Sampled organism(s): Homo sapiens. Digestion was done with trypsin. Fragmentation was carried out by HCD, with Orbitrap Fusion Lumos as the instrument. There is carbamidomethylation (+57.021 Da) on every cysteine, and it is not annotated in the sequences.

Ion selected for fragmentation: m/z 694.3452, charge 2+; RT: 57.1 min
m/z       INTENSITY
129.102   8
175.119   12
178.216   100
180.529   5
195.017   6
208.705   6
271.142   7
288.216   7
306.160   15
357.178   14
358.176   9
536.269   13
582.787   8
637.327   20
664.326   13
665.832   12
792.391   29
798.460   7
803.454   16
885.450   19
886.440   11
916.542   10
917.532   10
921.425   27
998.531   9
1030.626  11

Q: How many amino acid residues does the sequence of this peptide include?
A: 10 residues long.

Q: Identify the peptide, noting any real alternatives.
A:
  (-17.03)-QLK(+114.04)EQQMVMR (confidence 99%)

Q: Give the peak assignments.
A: y6 792.39, y7 921.43, y2 306.16, y4 536.27, y5 664.33, y1 175.12